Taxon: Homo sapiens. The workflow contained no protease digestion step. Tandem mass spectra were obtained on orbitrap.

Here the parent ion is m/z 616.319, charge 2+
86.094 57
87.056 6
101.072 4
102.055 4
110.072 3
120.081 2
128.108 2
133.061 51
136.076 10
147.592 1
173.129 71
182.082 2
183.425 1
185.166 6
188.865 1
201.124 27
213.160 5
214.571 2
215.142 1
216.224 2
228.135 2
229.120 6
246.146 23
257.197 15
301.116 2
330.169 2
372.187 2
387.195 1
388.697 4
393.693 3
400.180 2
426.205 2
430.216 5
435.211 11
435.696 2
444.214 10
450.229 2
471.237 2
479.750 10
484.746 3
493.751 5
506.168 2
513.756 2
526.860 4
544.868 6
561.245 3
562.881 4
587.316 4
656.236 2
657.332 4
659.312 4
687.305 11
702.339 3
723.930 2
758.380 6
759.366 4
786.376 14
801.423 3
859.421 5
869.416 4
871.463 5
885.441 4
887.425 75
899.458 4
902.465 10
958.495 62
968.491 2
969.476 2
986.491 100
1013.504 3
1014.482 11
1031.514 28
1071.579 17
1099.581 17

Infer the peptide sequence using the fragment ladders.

Precursor m/z 616.319, charge 2+, neutral mass 1230.623 Da.

The y ions, taken from the C-terminus, build up from water plus a proton (19.018):
y1 133.061: +114.043 = N
y2 246.146: +113.085 = L/I
y(n) 801.423: +555.277 = residues left unassigned
y(n) 902.465: +101.042 = T
y(n) 1031.514: +129.049 = E
The whole peptide (MH+) lies 200.12 above the last y ion, matching tentatively L/I + S, or T + V, order unknown

b ions read from the N-terminal end; the starting point is a proton (1.007):
b2 201.124: +200.117 = tentatively L/I + S, or T + V, order unknown
b3 330.169: +129.045 = E
b5 587.316: +257.147 = tentatively E + K, or R + T, order unknown
b6 702.339: +115.023 = D
b7 759.366: +57.027 = G
b8 887.425: +128.059 = Q
b9 986.491: +99.066 = V
b10 1099.581: +113.090 = L/I
Going from the last b ion to the whole peptide (MH+ minus water): 114.04 = N

From b 587.316, y 801.423 and the neutral mass: 156.10 = R

What the steps support is (200.117 Da)ETRDGQVLN; they leave the rest open. Leu and Ile weigh the same, so both are written L.

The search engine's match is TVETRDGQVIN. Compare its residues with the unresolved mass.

200.117 Da is TV, whose residues add up to 200.116.
Calculated mass 1230.620 Da; observed 1230.623 Da.

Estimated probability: 0.99
Ions assigned: 86.09 (L/I immonium); 87.06 (N immonium); 101.07 (Q immonium); 102.06 (E immonium); 133.06 (y1); 173.13 (a2); 185.17 (int VI-CO); 201.12 (b2); 213.16 (int VI); 228.14 (y2-H2O); 229.12 (y2-NH3); 246.15 (y2); 301.12 (int DGQ); 330.17 (b3); 400.18 (int DGQV); 435.21 (b8-H2O^2+); 435.70 (b8-NH3^2+); 444.21 (b8^2+); 484.75 (b9-H2O^2+); 493.75 (b9^2+); 587.32 (b5); 702.34 (b6); 759.37 (b7); 801.42 (y7); 869.42 (b8-H2O); 885.44 (y8-NH3); 887.43 (b8); 902.47 (y8); 958.50 (a9); 968.49 (b9-H2O); 969.48 (b9-NH3); 986.49 (b9); 1013.50 (y9-H2O); 1014.48 (y9-NH3); 1031.51 (y9); 1071.58 (a10); 1099.58 (b10)